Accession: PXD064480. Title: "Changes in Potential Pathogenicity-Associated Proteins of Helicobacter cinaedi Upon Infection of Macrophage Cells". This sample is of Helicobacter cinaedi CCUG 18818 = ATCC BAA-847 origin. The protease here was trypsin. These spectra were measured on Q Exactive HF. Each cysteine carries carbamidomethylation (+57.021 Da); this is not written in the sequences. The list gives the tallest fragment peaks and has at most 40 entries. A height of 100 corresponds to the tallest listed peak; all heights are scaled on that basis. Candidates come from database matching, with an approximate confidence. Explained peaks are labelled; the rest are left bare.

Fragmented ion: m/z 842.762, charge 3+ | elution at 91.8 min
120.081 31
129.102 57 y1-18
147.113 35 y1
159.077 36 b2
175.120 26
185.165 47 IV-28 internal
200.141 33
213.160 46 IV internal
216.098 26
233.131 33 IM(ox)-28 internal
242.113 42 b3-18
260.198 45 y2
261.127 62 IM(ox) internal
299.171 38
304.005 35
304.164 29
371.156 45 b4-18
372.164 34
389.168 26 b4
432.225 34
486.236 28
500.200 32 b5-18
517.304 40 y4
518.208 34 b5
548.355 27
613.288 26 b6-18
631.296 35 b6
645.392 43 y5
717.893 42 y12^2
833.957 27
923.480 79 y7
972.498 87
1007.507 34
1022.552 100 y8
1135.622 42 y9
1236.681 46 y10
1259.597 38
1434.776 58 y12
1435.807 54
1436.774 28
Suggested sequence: TGTEEIM(ox)LSNPTTIVYDKQEIK (very strong)
Monoisotopic mass: 2525.2571 Da
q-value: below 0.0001